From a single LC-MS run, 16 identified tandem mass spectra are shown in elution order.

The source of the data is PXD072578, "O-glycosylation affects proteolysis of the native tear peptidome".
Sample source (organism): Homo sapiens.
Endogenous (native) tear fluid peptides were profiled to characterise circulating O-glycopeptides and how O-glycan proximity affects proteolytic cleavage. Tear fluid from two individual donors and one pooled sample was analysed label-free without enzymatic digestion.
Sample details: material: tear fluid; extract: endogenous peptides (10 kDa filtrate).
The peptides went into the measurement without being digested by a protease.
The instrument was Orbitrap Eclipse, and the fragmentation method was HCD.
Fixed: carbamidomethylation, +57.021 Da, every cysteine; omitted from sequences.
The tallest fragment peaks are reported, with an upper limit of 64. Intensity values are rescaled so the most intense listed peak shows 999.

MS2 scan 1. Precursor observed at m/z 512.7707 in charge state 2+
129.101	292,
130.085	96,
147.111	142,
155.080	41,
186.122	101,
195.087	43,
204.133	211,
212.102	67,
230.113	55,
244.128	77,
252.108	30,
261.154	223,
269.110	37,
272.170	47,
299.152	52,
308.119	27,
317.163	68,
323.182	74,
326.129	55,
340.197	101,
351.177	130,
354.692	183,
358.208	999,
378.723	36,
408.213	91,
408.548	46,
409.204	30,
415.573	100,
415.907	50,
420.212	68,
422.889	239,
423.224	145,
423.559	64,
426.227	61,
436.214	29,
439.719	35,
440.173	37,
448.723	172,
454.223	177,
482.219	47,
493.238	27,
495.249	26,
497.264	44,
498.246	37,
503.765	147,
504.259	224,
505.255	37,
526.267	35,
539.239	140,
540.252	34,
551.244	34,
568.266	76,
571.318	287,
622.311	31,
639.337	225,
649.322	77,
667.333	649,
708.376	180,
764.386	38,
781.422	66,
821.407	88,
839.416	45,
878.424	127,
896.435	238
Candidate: KGMHGGVPGGK (confidence 99%)
From protein: Extracellular glycoprotein lacritin (LACRT, Q9GZZ8)
Measured neutral mass: 1023.527 Da
Order not fixed by the main ion series: none
Peaks accounted for: 358.21 y4, 667.33 b7, 129.10 y1-H2O, 571.32 y7, 896.44 y10, 639.34 a7, 504.26 parent-NH3 2+, 261.15 y3, 204.13 y2, 354.69 y8 2+, 708.38 y8, 454.22 b4, 448.72 y10 2+, 503.77 parent-H2O 2+, 147.11 y1, 351.18 HGGV internal, 878.42 b10, 186.12 b2, 340.20 y4-H2O, 130.09 y1-NH3, 821.41 b9, 244.13 y3-NH3, 649.32 b7-H2O, 568.27 b6, 317.16 b3, 420.21 y9 2+, 212.10 PGG internal, 426.23 a4, 326.13 GMH internal, 299.15 b3-H2O, 839.42 y9, 195.09 HG internal, 155.08 PG internal, 764.39 b8, 439.72 b10 2+, 551.24 b6-NH3, 252.11 HGG internal, 436.21 b4-H2O, 493.24 b5-H2O

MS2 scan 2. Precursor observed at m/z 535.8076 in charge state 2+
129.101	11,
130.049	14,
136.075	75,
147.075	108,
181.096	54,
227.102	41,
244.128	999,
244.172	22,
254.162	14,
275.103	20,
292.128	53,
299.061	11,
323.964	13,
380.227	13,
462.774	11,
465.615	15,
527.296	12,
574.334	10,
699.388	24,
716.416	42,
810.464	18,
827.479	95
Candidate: RPPPPPGKPQ (confidence 90%)
From protein: Basic salivary proline-rich protein 4 (PRB4, P10163)
Measured neutral mass: 1069.601 Da
Order not fixed by the main ion series: R1-P2, P3-G7
Peaks accounted for: 244.13 y2, 147.08 y1, 827.48 b8, 227.10 y2-NH3, 699.39 b7, 810.46 b8-NH3, 254.16 b2, 130.05 y1-NH3, 380.23 PPGK internal, 527.30 parent-NH3 2+, 462.77 b9 2+, 574.33 PPPPGK internal

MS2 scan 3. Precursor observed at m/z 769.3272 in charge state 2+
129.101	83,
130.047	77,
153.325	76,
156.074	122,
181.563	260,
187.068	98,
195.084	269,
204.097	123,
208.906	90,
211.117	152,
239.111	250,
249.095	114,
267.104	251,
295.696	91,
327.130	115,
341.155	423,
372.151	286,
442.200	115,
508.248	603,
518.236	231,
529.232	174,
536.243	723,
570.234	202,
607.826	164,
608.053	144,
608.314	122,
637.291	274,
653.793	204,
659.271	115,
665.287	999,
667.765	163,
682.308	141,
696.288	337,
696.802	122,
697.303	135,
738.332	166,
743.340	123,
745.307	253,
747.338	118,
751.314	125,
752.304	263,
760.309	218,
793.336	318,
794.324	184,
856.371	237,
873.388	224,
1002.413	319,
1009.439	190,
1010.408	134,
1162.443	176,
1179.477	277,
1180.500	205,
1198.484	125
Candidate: [Gln->pyro-Glu]-QVSTHEQSESTHGQ (confidence 99%)
From protein: Filaggrin (FLG, P20930)
Measured neutral mass: 1536.640 Da
Order not fixed by the main ion series: Q1-T4, S8-E9
Peaks accounted for: 665.29 b6, 536.24 b5, 508.25 a5, 341.16 y3, 696.29 b13 2+, 1002.41 y9, 793.34 b7, 1179.48 b11-H2O, 637.29 a6, 745.31 y7, 239.11 TH internal, 518.24 b5-H2O, 760.31 parent-H2O 2+, 570.23 y10 2+, 529.23 y5, 211.12 TH-CO internal, 204.10 y2, 659.27 b12-NH3 2+, 442.20 y4, 187.07 y2-NH3, 130.05 y1-NH3

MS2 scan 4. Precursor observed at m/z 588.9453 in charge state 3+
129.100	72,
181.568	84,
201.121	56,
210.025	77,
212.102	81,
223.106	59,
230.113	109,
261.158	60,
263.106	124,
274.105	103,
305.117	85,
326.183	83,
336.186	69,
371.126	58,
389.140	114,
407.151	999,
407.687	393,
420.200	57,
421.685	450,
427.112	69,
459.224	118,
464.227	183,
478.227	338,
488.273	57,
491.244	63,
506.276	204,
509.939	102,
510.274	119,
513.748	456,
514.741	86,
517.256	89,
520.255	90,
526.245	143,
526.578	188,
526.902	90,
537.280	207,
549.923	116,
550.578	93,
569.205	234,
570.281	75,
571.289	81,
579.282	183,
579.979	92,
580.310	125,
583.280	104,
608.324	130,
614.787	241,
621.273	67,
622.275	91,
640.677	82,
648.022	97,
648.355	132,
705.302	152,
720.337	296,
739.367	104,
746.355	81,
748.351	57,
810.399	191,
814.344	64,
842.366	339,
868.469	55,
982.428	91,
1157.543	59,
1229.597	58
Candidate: TEARSCHLAMAPNHAV (confidence 90%)
From protein: Lactotransferrin (LTF, P02788)
Measured neutral mass: 1763.814 Da
Order not fixed by the main ion series: T1-C6, P12-N13, H14-V16
Peaks accounted for: 513.75 b9 2+, 421.69 b7 2+, 842.37 b7, 478.23 b8 2+, 720.34 b13 2+, 614.79 b11 2+, 537.28 y5, 810.40 y8, 705.30 b6, 608.32 y6, 583.28 parent-NH3 3+, 739.37 y7, 520.26 y5-NH3, 326.18 y3, 212.10 y4-NH3 2+, 1157.54 b10, 420.20 APNH internal

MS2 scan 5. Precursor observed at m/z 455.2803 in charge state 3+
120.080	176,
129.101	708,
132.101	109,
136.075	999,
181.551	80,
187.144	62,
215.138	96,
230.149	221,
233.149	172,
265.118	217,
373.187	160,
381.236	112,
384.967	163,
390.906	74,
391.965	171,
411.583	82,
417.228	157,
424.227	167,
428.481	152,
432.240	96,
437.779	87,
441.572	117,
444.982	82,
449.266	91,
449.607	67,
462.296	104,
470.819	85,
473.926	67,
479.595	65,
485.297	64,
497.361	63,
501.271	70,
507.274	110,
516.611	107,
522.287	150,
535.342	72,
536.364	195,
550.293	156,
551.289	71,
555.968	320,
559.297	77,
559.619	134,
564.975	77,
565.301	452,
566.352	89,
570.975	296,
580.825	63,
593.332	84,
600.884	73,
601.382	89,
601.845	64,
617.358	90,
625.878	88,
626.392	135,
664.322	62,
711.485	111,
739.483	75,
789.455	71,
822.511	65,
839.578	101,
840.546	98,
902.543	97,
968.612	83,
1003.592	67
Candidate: YEKRVLITKTL (confidence 99%)
From protein: Secretoglobin family 1D member 1 (SCGB1D1, O95968)
Measured neutral mass: 1362.819 Da
Order not fixed by the main ion series: K3-L6
Peaks accounted for: 136.08 immonium Y, 265.12 a2, 536.36 y9 2+, 233.15 y2, 132.10 y1, 462.30 y4, 902.54 b7, 215.14 y2-H2O, 601.38 y10 2+ 13C, 566.35 b9 2+, 559.30 b4-H2O, 600.88 y10 2+, 789.46 b6, 449.61 parent-NH3 3+, 1003.59 b8

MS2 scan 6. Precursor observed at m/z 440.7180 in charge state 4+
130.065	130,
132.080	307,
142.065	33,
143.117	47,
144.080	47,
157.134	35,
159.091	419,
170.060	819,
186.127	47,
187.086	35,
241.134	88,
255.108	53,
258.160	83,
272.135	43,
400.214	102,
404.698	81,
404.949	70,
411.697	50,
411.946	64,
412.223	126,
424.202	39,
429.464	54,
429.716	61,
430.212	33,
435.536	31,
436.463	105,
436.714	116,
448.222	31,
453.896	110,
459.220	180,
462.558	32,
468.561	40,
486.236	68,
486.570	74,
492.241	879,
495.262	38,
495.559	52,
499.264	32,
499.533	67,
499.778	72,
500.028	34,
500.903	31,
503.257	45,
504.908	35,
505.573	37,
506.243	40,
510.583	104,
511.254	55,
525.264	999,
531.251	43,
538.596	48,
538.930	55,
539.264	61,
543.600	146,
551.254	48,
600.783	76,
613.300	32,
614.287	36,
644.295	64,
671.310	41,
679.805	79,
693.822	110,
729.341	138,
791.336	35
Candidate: WVAWRNRCQNRDV (confidence 99%)
From protein: Lysozyme C (LYZ, P61626)
Measured neutral mass: 1758.843 Da
Order not fixed by the main ion series: W4-R5, N6-Q9, N10-V13
Peaks accounted for: 525.26 y12 3+, 492.24 y11 3+, 159.09 immonium W, 729.34 y11-NH3 2+, 436.71 parent-NH3 4+ 13C, 693.82 y10-NH3 2+, 436.46 parent-NH3 4+, 258.16 a2, 600.78 y9-NH3 2+, 486.24 y4-NH3, 503.26 y4, 531.25 y8 2+, 272.14 RD internal, 468.56 y10 3+, 614.29 y5-NH3, 613.30 y5-H2O

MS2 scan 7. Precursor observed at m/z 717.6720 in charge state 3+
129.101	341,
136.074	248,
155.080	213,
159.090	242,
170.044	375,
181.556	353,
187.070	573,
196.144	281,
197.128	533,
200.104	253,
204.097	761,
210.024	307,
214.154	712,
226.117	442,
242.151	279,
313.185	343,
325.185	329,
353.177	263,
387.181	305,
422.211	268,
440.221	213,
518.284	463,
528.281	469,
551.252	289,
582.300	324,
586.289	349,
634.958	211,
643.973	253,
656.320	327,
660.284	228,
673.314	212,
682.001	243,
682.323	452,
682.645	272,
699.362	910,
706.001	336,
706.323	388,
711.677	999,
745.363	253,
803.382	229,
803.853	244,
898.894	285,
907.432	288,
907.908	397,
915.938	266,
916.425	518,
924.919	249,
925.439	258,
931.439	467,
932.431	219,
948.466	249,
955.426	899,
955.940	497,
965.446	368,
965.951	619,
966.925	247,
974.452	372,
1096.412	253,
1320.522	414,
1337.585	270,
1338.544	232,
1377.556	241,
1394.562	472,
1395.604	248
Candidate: QINSRYWCNDGKTPGAVNA (confidence 90%)
From protein: Lysozyme C (LYZ, P61626)
Measured neutral mass: 2149.994 Da
Order not fixed by the main ion series: Q1-I2, N3-W7, C8-D10, G11-T13, P14-A16, N18-A19
Peaks accounted for: 711.68 parent-H2O 3+, 955.43 y17 2+, 204.10 y2, 214.15 a2, 965.95 b17-NH3 2+, 187.07 y2-NH3, 916.43 b16-NH3 2+, 528.28 y6, 931.44 b7-NH3, 226.12 PGA internal, 1320.52 b10-NH3, 974.45 b17 2+, 965.45 b17-H2O 2+, 325.19 PGAV internal, 582.30 b5-NH3, 242.15 b2, 1337.59 b10, 915.94 b16-H2O 2+, 745.36 b6-NH3, 924.92 b16 2+, 948.47 b7, 136.07 immonium Y, 803.85 b13-NH3 2+, 159.09 immonium W, 1377.56 b11-NH3, 660.28 b10-H2O 2+, 155.08 PG internal

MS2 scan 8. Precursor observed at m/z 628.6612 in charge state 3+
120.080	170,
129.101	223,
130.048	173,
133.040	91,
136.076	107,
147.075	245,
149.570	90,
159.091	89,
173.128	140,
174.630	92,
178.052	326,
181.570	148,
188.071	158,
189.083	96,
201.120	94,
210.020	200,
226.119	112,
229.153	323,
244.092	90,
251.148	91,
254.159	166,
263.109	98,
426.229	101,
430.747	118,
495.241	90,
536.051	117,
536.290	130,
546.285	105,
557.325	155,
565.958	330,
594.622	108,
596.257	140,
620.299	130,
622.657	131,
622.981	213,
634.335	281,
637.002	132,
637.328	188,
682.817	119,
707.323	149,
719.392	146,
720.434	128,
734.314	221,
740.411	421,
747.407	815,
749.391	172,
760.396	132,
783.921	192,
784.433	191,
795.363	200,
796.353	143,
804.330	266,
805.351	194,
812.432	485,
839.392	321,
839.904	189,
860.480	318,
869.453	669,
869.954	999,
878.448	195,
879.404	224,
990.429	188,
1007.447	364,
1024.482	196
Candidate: RPPPEGLLPRPPGDSGNQ (confidence 99%)
From protein: Proline-rich protein 4 (PRR4, Q16378)
Measured neutral mass: 1882.962 Da
Order not fixed by the main ion series: R1-P2, P3-G6, P9-R10, P11-D14
Peaks accounted for: 869.95 b17 2+ 13C, 747.41 b7, 869.45 b17 2+, 812.43 b16 2+, 740.41 b14 2+, 1007.45 y10-NH3, 634.34 b6, 147.08 y1, 622.98 parent-NH3 3+, 1024.48 y10, 783.92 b15 2+, 130.05 y1-NH3, 254.16 b2, 557.33 b10 2+, 622.66 parent-H2O 3+, 430.75 b8 2+, 244.09 y2-NH3

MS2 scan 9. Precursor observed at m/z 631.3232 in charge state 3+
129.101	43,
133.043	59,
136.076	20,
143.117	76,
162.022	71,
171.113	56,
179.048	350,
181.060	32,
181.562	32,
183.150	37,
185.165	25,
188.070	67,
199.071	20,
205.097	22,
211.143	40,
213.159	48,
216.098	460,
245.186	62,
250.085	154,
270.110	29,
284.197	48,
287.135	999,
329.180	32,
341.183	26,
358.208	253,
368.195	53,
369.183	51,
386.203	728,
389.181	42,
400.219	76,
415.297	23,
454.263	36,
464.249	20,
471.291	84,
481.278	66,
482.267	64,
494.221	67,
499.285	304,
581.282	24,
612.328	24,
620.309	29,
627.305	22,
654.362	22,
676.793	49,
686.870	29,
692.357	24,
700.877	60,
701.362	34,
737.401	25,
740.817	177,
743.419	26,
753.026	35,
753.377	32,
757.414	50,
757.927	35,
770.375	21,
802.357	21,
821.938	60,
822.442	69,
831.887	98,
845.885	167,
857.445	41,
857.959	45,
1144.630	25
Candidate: GITNLKKCSTSPLLEAC (confidence 90%)
From protein: Lactotransferrin (LTF, P02788)
Measured neutral mass: 1890.948 Da
Order not fixed by the main ion series: G1-I2, T3-N4, K6-L13
Peaks accounted for: 386.20 b4, 179.05 y1, 499.29 b5, 358.21 a4, 250.09 y2, 471.29 a5, 143.12 a2, 822.44 b15 2+ 13C, 481.28 b5-H2O, 482.27 b5-NH3, 821.94 b15 2+, 700.88 b13 2+, 133.04 immonium C(cam), 171.11 b2, 368.20 b4-H2O, 369.18 b4-NH3, 757.41 b14 2+, 329.18 ITN internal, 692.36 b13-NH3 2+

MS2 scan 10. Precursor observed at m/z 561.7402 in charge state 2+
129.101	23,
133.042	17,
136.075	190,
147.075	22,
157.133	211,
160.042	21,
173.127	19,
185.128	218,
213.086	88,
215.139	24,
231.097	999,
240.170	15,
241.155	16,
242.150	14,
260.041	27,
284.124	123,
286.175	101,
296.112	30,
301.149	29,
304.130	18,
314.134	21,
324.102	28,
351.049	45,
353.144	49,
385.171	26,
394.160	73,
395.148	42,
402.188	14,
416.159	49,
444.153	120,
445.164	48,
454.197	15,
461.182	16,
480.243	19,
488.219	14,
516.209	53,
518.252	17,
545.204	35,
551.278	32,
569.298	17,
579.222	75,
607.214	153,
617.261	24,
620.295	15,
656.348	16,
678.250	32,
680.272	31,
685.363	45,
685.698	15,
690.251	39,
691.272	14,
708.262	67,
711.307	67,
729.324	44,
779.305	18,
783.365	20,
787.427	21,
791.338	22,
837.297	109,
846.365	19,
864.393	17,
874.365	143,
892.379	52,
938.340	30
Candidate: ALTPDACYPD (confidence 99%)
From protein: Immunoglobulin J chain (JCHAIN, P01591)
Measured neutral mass: 1121.466 Da
Order not fixed by the main ion series: A1-L2, P4-A6, P9-D10
Peaks accounted for: 231.10 y2, 185.13 b2, 157.13 a2, 136.08 immonium Y, 607.21 y5-H2O, 874.37 b8-H2O, 284.12 PDA internal, 444.15 PDAC internal, 837.30 y7, 286.18 b3, 213.09 y2-H2O, 394.16 y3, 711.31 b7-H2O, 892.38 b8, 729.32 b7, 551.28 b6-H2O, 938.34 y8, 324.10 CY internal, 385.17 TPDA internal, 215.14 LT internal, 314.13 TPD internal, 480.24 b5-H2O, 864.39 a8, 569.30 b6, 133.04 immonium C(cam)

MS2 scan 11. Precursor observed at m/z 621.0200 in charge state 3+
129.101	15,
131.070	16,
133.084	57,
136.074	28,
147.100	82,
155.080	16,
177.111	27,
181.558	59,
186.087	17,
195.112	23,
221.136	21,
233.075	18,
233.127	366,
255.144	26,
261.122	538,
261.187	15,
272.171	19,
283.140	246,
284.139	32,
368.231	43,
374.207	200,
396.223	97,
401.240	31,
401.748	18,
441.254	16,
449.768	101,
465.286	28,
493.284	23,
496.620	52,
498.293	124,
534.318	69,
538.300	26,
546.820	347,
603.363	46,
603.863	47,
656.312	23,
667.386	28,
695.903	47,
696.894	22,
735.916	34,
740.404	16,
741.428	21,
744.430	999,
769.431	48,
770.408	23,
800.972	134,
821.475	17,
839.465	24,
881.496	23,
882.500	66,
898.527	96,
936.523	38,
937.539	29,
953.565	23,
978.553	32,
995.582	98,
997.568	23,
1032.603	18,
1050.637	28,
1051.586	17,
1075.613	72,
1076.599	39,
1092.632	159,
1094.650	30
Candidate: PYLPGQLPPPPLYRPR (confidence 99%)
From protein: Opiorphin prepropeptide (OPRPN, Q99935)
Measured neutral mass: 1860.038 Da
Order not fixed by the main ion series: P11-R14, P15-R16
Peaks accounted for: 744.43 y13 2+, 261.12 b2, 233.13 a2, 546.82 y9 2+, 283.14 PGQ internal, 374.21 b3, 1092.63 y9, 800.97 y14 2+, 498.29 y8 2+, 449.77 y7 2+, 995.58 y8, 396.22 LPGQ internal, 898.53 y7, 1075.61 y9-NH3, 534.32 y14 3+, 882.50 y15 2+, 496.62 y13 3+, 769.43 b7, 695.90 y12 2+, 603.86 y10 2+ 13C, 603.36 y10 2+, 735.92 y13-NH3 2+, 978.55 y8-NH3, 401.24 y6 2+, 136.07 immonium Y, 667.39 y11 2+, 255.14 y2-NH3, 881.50 y7-NH3, 195.11 PP internal, 741.43 a7, 272.17 y2, 186.09 GQ internal, 441.25 y7-NH3 2+, 155.08 PG internal

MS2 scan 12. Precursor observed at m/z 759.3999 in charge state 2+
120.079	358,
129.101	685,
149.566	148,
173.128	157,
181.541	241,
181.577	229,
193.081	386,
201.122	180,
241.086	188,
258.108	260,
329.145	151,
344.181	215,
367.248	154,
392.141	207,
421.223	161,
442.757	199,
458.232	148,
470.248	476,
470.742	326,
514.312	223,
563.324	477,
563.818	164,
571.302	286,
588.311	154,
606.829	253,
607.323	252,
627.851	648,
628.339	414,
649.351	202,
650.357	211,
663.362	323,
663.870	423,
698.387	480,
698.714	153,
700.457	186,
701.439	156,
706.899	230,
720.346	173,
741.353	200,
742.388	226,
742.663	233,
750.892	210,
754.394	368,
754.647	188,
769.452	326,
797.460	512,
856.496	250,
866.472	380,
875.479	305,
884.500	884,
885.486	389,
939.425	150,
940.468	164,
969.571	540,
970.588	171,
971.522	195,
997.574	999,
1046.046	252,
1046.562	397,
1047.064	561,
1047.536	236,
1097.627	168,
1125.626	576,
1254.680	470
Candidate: LPRFPSVSLQEASS (confidence 99%)
From protein: Proline-rich protein 4 (PRR4, Q16378)
Measured neutral mass: 1516.785 Da
Order not fixed by the main ion series: L1-R3, P5-S6
Peaks accounted for: 997.57 b9, 884.50 b8, 627.85 b11 2+, 1125.63 b10, 797.46 b7, 698.39 b6, 563.32 b10 2+, 1254.68 b11, 193.08 y2, 866.47 b8-H2O, 120.08 immonium F, 663.36 b12 2+, 856.50 a8, 514.31 b4, 750.89 parent-NH3 2+, 442.76 b8 2+, 367.25 b3, 329.15 QEA internal

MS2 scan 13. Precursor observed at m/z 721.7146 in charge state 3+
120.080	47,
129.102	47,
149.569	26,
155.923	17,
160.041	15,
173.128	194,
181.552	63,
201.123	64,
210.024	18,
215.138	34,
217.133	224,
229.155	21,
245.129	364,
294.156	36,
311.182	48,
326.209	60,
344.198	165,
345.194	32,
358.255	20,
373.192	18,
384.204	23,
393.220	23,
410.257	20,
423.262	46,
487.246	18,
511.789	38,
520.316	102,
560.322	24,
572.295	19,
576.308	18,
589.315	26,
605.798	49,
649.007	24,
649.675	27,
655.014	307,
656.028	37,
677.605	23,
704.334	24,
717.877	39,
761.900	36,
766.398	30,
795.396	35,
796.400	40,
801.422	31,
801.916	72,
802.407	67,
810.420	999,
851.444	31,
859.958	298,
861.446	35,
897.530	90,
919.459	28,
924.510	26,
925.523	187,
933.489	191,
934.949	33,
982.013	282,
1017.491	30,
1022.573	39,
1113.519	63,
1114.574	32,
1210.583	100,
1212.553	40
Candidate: SLPFVPGRVPPSSFSRFSQA (confidence 90%)
From protein: Opiorphin prepropeptide (OPRPN, Q99935)
Measured neutral mass: 2162.122 Da
Order not fixed by the main ion series: S1-L2, G7-V9, P11-A20
Peaks accounted for: 810.42 y15 2+, 245.13 PF internal, 655.01 y18 3+, 859.96 y16 2+, 982.01 y18 2+, 217.13 PF-CO internal, 173.13 a2, 933.49 y17 2+, 344.20 PFV internal, 1210.58 y11, 801.92 y15-NH3 2+, 201.12 b2, 1113.52 y10, 605.80 y11 2+, 311.18 PGR internal, 120.08 immonium F, 761.90 y14 2+, 851.44 y16-NH3 2+, 801.42 y15-H2O 2+

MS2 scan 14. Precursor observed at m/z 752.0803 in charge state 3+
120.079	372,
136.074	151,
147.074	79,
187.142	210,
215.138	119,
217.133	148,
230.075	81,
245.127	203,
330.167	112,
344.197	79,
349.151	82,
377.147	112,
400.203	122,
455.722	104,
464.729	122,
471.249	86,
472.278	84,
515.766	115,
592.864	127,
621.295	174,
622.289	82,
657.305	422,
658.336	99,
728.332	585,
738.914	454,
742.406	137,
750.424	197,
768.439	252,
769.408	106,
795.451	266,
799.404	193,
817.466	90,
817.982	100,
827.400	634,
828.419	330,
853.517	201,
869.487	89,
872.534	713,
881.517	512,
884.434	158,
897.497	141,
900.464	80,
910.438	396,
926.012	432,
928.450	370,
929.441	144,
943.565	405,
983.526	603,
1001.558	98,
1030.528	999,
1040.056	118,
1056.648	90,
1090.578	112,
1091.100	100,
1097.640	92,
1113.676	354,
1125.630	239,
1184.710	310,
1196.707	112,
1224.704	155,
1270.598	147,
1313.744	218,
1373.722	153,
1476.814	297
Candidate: RLNSPLSLPFVPGRVPPSSFS (confidence 90%)
From protein: Opiorphin prepropeptide (OPRPN, Q99935)
Measured neutral mass: 2253.219 Da
Order not fixed by the main ion series: R1-S7, P9-F10, P12-V15, P16-S19, F20-S21
Peaks accounted for: 1030.53 y10, 881.52 b8, 120.08 immonium F, 768.44 b7, 1125.63 b10, 853.52 a8, 750.42 b7-H2O, 621.30 y6, 1224.70 b11, 1373.72 y13, 515.77 y10 2+, 1196.71 a11, 1001.56 b19 2+, 1097.64 a10, 817.47 b15 2+, 344.20 PFV internal

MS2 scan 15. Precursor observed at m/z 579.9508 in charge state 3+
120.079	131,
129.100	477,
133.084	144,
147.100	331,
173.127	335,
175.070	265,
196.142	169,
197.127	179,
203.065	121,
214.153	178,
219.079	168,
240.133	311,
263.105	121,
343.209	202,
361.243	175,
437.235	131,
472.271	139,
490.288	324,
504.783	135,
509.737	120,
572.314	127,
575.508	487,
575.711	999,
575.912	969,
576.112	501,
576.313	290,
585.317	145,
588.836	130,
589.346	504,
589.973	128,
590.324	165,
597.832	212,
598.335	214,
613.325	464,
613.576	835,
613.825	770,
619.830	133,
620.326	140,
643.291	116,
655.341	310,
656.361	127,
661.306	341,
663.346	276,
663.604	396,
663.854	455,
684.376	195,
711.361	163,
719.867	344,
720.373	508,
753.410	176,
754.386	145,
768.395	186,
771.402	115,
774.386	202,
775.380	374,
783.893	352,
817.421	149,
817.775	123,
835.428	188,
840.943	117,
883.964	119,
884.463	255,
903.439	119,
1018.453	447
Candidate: DSGCKLLEDMVEKTI (confidence 99%)
From protein: Mammaglobin-B (SCGB2A1, O75556)
Measured neutral mass: 1736.831 Da
Order not fixed by the main ion series: D1-S2, G3-L6, K13-I15
Peaks accounted for: 589.35 y5, 1018.45 b9, 661.31 b6, 490.29 y4, 175.07 a2, 774.39 b7, 835.43 y7, 768.40 y13 2+, 361.24 y3, 817.42 y7-H2O, 472.27 y4-H2O, 203.07 b2, 509.74 b9 2+, 903.44 b8, 643.29 b6-H2O

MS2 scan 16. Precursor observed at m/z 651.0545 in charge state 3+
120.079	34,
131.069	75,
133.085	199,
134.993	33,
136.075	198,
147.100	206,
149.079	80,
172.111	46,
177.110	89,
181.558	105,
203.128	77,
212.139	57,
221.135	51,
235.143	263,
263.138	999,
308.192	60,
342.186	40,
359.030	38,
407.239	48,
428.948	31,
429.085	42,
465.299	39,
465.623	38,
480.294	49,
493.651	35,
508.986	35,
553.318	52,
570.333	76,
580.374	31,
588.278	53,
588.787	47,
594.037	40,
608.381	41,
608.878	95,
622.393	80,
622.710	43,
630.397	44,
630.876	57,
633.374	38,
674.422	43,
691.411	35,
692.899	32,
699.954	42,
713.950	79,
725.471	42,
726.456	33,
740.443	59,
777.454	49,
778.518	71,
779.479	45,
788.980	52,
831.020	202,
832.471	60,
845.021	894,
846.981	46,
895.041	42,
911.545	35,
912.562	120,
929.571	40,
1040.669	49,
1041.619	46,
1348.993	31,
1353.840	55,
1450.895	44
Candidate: YVGPIRILKPPFPPIPF (confidence 90%)
From protein: Opiorphin prepropeptide (OPRPN, Q99935)
Measured neutral mass: 1950.142 Da
Order not fixed by the main ion series: Y1-V2, G3-R6, P10-F12, P13-I15, P16-F17
Peaks accounted for: 263.14 b2, 845.02 b15 2+, 235.14 a2, 136.08 immonium Y, 912.56 b8, 608.88 b11-H2O 2+, 570.33 y5, 1040.67 b9, 779.48 b14-H2O 2+, 633.37 y11 2+, 691.41 b12 2+, 120.08 immonium F